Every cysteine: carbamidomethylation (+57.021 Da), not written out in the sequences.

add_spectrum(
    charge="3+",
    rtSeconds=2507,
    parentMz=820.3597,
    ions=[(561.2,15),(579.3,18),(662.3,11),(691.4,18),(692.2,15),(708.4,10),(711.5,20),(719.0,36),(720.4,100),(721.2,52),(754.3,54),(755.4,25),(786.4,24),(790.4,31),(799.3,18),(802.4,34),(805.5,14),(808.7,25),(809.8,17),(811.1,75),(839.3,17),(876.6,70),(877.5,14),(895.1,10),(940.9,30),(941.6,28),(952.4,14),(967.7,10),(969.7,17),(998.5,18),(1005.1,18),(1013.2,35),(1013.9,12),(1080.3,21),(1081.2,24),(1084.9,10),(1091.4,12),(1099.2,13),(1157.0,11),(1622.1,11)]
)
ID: FPAIAAEM(+15.99)EAEFLALMEGSGDDE
Assignment confidence: 60%
Competing matches: nothing close
Neutral mass: 2458.057 Da
Fragment assignments: 811.1: b15++ | 876.6: b16++ | 754.3: b14++ | 719.0: b13++ | 1013.2: b19++ | 940.9: b17++ | 579.3: y6 | 839.3: y8 | 969.7: b18++ | 561.2: y6-H2O | 952.4: y9 | 1099.2: b21++ | 662.3: b12++ | 708.4: y7

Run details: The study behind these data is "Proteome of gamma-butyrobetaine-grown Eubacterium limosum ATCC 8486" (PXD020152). organism=Eubacterium limosum. Sample conditions: strain: ATCC 8486; genome: CP019962.1; material: cells; treatment: gamma-butyrobetaine as growth substrate; dose: 50 mM; medium: defined anaerobic low salt medium. Digested with trypsin. The peptides were measured on Orbitrap Fusion. The fragment scans are low resolution (about ±0.5 m/z).